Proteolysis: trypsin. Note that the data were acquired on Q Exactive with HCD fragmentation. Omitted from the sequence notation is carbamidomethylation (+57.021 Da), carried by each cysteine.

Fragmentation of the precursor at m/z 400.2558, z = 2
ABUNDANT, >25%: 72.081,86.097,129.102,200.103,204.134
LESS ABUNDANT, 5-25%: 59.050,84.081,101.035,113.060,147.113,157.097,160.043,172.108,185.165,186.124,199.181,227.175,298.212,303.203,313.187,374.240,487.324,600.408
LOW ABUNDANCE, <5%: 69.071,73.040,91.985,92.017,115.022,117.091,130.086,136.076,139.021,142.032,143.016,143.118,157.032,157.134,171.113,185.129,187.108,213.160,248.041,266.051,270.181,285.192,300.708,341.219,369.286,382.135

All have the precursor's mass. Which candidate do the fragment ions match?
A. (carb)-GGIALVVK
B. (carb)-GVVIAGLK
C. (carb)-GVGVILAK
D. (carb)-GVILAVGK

Choose D, (carb)-GVILAVGK.

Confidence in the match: high, 90%
Annotated peaks: {"Imm-V": 72.08, "Imm-L/I": 86.10, "y1-18": 129.10, "y2": 204.13, "b2": 200.10, "y4": 374.24, "y3": 303.20, "y5": 487.32, "int ILA": 298.21, "a2": 172.11, "int IL-28": 199.18, "y2-18": 186.12, "int IL": 227.18, "y1": 147.11, "b1": 101.04, "int VG": 157.10, "y6": 600.41, "int VI-28": 185.17, "Imm-K-17": 84.08, "b3": 313.19, "int LA": 185.13, "int AV-28": 143.12, "a3": 285.19, "y1-17": 130.09, "y6(2+)": 300.71, "int VI": 213.16, "int LAVG": 341.22, "int LA-28": 157.13, "a1": 73.04, "int AV": 171.11, "y2-17": 187.11}